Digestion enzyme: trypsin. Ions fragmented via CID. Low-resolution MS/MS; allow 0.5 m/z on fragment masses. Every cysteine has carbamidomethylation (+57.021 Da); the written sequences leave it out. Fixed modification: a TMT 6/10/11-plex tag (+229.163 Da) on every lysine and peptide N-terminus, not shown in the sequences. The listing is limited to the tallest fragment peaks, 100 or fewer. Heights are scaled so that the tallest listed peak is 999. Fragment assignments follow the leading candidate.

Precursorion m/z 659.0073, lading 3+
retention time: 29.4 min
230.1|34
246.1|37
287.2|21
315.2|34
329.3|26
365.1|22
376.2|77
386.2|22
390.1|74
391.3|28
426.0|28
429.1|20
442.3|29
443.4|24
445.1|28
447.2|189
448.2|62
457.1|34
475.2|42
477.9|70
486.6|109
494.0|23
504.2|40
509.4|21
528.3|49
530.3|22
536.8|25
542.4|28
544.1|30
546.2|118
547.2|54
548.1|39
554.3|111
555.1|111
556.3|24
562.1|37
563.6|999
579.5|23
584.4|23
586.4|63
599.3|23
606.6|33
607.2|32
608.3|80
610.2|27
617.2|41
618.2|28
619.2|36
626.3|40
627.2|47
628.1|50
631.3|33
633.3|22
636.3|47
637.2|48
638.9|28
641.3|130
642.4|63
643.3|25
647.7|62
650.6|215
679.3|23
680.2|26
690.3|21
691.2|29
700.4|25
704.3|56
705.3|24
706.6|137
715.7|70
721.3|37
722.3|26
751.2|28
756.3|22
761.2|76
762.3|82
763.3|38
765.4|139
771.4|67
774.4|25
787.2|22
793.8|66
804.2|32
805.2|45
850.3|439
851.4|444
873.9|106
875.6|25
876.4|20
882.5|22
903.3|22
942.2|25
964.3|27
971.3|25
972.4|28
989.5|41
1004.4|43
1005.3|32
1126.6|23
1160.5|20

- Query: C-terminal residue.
  It is arginine (R).

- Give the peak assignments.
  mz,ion
390.1,y_3
447.2,y_4
546.2,y_5
617.2,y_6
761.2,y_8
486.6,y_10(2+)
563.6,y_12(2+)
721.3,b_4
850.3,b_5
1004.4,b_7
765.4,b_13(2+)
528.3,y_5-H2O
554.3,y_12-H2O(2+)
504.2,b_2-NH3
706.6,b_12-H2O(2+) or b_12-NH3(2+)
391.3,y_3+i
448.2,y_4+i
547.2,y_5+i
1005.3,b_7+i

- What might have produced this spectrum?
  YQEAEPGPLGSAVGSQR
Confidence: 99%

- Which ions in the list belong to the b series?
  b4, b5, b7 and b13.